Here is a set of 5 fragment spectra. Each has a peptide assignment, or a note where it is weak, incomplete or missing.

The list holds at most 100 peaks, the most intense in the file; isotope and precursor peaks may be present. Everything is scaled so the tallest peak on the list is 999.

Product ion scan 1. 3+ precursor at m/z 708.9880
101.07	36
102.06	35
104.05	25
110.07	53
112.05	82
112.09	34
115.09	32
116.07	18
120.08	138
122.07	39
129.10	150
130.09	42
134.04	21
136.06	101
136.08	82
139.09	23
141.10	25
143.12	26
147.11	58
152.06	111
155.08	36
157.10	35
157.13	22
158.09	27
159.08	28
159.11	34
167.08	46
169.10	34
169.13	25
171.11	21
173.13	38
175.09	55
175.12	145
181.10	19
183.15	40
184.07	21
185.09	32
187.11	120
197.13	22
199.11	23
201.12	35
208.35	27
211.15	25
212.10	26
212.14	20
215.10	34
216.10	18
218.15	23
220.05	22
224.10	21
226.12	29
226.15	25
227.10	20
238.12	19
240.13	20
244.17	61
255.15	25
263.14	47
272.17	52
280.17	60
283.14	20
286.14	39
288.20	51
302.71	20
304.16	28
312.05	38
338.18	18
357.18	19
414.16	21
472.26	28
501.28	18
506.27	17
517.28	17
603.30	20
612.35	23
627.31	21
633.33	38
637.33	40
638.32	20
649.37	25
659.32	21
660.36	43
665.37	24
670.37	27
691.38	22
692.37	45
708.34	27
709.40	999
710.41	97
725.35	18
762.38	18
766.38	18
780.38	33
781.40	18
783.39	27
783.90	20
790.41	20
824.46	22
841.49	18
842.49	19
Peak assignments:
y1 +R 175.12
y2 +E 304.16
y5 +SLE 633.33
y6 +F 780.38
b2 +VP 197.13
y1-NH3 158.09
y6-H2O 762.38
a2 169.13
Q immonium 101.07
E immonium 102.06
R-NH3 immonium 112.09
F immonium 120.08
Hits:
1. VPSN(deam)DPAQAS(ph)PSLFSLEER: 0.45
2. VPSNDPAQ(deam)AS(ph)PSLFSLEER: 0.05
Measured neutral mass: 2123.942 Da

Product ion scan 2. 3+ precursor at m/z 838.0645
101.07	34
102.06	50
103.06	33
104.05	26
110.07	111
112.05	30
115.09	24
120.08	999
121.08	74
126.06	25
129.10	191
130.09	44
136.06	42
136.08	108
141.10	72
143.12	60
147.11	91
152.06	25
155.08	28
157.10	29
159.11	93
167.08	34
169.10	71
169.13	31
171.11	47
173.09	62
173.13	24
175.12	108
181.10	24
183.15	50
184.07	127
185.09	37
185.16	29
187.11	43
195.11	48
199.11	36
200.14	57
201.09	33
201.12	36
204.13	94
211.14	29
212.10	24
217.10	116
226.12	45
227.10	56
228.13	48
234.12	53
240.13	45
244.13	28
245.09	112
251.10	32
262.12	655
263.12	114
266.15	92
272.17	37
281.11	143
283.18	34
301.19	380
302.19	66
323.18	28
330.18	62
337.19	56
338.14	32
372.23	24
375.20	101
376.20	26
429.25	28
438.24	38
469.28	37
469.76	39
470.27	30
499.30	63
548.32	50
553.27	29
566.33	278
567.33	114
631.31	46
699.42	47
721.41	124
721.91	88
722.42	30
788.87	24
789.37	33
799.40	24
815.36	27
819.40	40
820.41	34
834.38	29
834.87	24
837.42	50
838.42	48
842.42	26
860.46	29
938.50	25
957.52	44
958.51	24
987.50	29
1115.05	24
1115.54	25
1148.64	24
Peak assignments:
y1 +R 175.12
y6 631.31
y9 +PPL 938.50
y9++ 469.76
y11 +PL 1148.64
y13++ +HR 721.41
b2-H3PO4 169.10
b3-H3PO4 226.12
Q immonium 101.07
E immonium 102.06
H immonium 110.07
y13++ isotope 721.91
Hits:
1. S(ph)VGSEGTSNGDHRPLPPLPGQSSR: 0.20
2. SVGS(ph)EGTSNGDHRPLPPLPGQSSR: 0.20
Localization is not certain.
Measured neutral mass: 2511.172 Da

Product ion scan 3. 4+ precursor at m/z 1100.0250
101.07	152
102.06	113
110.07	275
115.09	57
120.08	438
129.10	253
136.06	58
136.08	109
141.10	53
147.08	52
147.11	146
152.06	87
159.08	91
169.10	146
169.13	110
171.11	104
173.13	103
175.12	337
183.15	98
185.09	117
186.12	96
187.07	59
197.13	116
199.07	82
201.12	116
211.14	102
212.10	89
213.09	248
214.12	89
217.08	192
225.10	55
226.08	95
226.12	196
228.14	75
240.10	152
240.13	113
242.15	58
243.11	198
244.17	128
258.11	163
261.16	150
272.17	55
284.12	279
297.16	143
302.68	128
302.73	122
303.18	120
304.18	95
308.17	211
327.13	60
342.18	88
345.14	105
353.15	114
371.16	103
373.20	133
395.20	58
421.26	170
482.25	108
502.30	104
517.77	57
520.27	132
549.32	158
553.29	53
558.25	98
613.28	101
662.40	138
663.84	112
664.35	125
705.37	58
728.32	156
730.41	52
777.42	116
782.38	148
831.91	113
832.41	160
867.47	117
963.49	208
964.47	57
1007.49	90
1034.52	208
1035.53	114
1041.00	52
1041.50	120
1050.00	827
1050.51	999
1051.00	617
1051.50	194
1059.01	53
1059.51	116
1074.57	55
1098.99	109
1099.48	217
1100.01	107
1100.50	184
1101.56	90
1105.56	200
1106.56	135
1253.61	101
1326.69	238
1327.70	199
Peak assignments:
y1 +K 147.11
y2 +N 261.16
y4 +QL 502.30
y6 +LD 730.41
y7 +H 867.47
y11 1326.69
y11++ 663.84
b2 +LG 171.11
b3 +H 308.17
b4 +L 421.26
b5 +Q 549.32
b6 +L 662.40
b7 +D 777.42
b9 +AD 963.49
b9++ 482.25
b10 +A 1034.52
b10++ 517.77
b11 +A 1105.56
b11++ 553.29
b15++ 782.38
b16++ +V 831.91
y1-H2O 129.10
y12-H3PO4++ 705.37
ADA internal 258.11
PDA internal 284.12
SEQ-H2O internal 327.13
QNV internal 342.18
SEQ internal 345.14
PDAS internal 371.16
PDASLE internal 613.28
Q immonium 101.07
E immonium 102.06
H immonium 110.07
F immonium 120.08
y11++ isotope 664.35
b16++ isotope 832.41
b10 isotope 1035.53
b11 isotope 1106.56
y11 isotope 1327.70
Hits:
1. LGHLQLDADAASEQNVLPDASLEDTTPST(ph)PQFSHLDQLNK via the M+1 peak: 0.45
2. LGHLQLDADAASEQNVLPDASLEDTT(ph)PSTPQFSHLDQLNK via the M+1 peak: 0.25
3. LGHLQLDADAASEQNVLPDAS(ph)LEDTTPSTPQFSHLDQLNK via the M+1 peak: 0.05
4. LGHLQLDADAASEQNVLPDASLEDT(ph)TPSTPQFSHLDQLNK via the M+1 peak: 0.05
Localization is not certain.
Protein: Inclusion body clearance protein iml2 (iml2, Q7SA06)
Measured neutral mass: 4396.071 Da (M+1 peak)

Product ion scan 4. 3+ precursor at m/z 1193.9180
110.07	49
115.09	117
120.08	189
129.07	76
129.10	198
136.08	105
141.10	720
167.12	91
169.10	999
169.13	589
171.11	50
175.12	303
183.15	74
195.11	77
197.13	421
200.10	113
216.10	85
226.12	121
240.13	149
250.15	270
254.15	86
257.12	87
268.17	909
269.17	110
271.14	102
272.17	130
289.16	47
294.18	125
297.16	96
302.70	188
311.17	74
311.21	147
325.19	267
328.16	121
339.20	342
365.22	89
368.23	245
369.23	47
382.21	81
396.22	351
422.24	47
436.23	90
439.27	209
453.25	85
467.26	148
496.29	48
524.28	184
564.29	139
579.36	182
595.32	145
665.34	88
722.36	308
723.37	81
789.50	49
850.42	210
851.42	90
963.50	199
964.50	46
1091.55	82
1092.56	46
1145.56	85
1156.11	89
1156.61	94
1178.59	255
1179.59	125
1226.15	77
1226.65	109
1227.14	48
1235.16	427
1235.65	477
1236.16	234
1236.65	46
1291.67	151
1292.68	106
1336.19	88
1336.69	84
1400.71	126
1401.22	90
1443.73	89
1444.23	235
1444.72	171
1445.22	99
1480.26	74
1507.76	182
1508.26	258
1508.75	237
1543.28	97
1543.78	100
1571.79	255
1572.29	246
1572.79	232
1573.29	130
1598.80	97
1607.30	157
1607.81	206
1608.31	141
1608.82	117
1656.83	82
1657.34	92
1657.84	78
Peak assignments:
y1 +R 175.12
y2 +N 289.16
y3 +F 436.23
y5 +GA 564.29
y6 +T 665.34
y7 +G 722.36
y8 +Q 850.42
y9 +L 963.50
y10 +Q 1091.55
y11 +S 1178.59
y12 +L 1291.67
b2 +AP 169.10
b3 +V 268.17
b4 +A 339.20
b5 +G 396.22
b6 +A 467.26
b7 +G 524.28
b8 +A 595.32
y23-H3PO4++ 1156.11
y25-H3PO4++ 1235.16
y27-H3PO4++ 1336.19
y30-H3PO4++ 1443.73
y32-H3PO4++ 1507.76
y33-H3PO4++ 1543.28
y34-H3PO4++ 1571.79
y35-H3PO4++ 1607.30
y36-H3PO4++ 1656.83
b3-H2O 250.15
a2 141.10
a4 311.21
a5 368.23
a6 439.27
a7 496.29
AG internal 129.07
PV-CO internal 169.13
VA internal 171.11
PV internal 197.13
AQ internal 200.10
QS internal 216.10
AGAG internal 257.12
AAQ internal 271.14
PVAG internal 325.19
GAAQ internal 328.16
PVAGAG internal 453.25
F immonium 120.08
b3 isotope 269.17
y7 isotope 723.37
y8 isotope 851.42
y9 isotope 964.50
y10 isotope 1092.56
y23-H3PO4++ isotope 1156.61
y11 isotope 1179.59
y25-H3PO4++ isotope 1235.65
y25-H3PO4++ 2nd isotope 1236.16
y12 isotope 1292.68
y27-H3PO4++ isotope 1336.69
y30-H3PO4++ isotope 1444.23
y30-H3PO4++ 2nd isotope 1444.72
y30-H3PO4++ 3rd isotope 1445.22
y32-H3PO4++ isotope 1508.26
y32-H3PO4++ 2nd isotope 1508.75
y33-H3PO4++ isotope 1543.78
y34-H3PO4++ isotope 1572.29
y34-H3PO4++ 2nd isotope 1572.79
y34-H3PO4++ 3rd isotope 1573.29
y35-H3PO4++ isotope 1607.81
y35-H3PO4++ 2nd isotope 1608.31
y35-H3PO4++ 3rd isotope 1608.82
y36-H3PO4++ isotope 1657.34
y36-H3PO4++ 2nd isotope 1657.84
Hits:
1. APVAGAGASGASDGTPRLS(ph)GGAAQSLLSQLQGTGAFNR via the M+1 peak: 0.55
2. APVAGAGASGASDGT(ph)PRLSGGAAQSLLSQLQGTGAFNR via the M+1 peak: 0.30
3. APVAGAGASGASDGTPRLSGGAAQS(ph)LLSQLQGTGAFNR via the M+1 peak: 0.10
Localization is not certain.
Protein: 26S proteasome regulatory subunit RPN2 (rpn-2, Q7S0G3)
Measured neutral mass: 3578.732 Da (M+1 peak)

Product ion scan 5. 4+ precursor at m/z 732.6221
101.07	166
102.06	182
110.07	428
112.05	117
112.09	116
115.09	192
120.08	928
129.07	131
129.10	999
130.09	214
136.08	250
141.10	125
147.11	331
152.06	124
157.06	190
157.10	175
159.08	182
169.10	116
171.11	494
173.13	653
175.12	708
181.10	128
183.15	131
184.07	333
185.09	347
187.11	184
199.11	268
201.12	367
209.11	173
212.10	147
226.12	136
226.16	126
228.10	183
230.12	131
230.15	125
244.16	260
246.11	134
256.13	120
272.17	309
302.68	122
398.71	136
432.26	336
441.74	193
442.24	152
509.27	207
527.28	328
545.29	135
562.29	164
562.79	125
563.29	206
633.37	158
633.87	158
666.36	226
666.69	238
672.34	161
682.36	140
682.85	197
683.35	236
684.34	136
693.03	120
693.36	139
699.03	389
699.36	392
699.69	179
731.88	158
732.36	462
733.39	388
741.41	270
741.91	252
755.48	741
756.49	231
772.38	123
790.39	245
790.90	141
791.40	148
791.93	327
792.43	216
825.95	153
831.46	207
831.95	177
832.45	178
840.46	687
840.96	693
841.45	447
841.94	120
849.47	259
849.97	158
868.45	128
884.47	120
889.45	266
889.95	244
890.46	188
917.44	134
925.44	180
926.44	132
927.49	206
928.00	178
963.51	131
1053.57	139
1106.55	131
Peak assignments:
y1 +R 175.12
y4 +SGL 432.26
y7 +PLL 755.48
y10 +PSS(ph) 1106.55
y12++ +TR 682.36
y14++ +SE 790.39
y16++ +PT 889.45
b2 +LG 171.11
b6 545.29
y12-H3PO4++ 633.37
y14-H3PO4++ 741.41
y15-H3PO4++ 791.93
y16-H3PO4++ 840.46
y18-H3PO4++ 927.49
b6-H2O 527.28
a3 244.16
SAA-H2O internal 212.10
SSA-H2O internal 228.10
SAA internal 230.12
SSA internal 246.11
TRPS internal 442.24
E immonium 102.06
R-NH3 immonium 112.09
y12-H3PO4++ isotope 633.87
y12++ isotope 682.85
y12++ 2nd isotope 683.35
y14-H3PO4++ isotope 741.91
y7 isotope 756.49
y14++ isotope 790.90
y14++ 2nd isotope 791.40
y15-H3PO4++ isotope 792.43
y16-H3PO4++ isotope 840.96
y16-H3PO4++ 2nd isotope 841.45
y16++ isotope 889.95
y18-H3PO4++ isotope 928.00
Hits:
1. LGTTTAISSAASSPTSETRPSS(ph)PLLSGLR via the M+2 peak: 0.70
2. LGTTTAISSAASSPTSETRPS(ph)SPLLSGLR via the M+2 peak: 0.15
Localization is not certain.
Protein: Uncharacterized protein (NCU16673, U9W371)
Measured neutral mass: 2926.459 Da (M+2 peak)

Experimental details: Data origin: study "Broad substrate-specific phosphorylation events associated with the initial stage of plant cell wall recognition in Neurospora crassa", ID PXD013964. Source species: Neurospora crassa. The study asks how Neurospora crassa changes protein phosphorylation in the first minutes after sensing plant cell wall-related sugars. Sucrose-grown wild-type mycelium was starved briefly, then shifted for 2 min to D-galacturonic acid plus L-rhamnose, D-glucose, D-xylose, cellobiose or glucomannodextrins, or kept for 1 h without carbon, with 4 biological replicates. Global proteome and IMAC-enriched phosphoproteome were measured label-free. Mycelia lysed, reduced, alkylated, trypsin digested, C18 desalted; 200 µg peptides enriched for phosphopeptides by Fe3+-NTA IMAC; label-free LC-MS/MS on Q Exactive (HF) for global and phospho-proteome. The protease here was trypsin.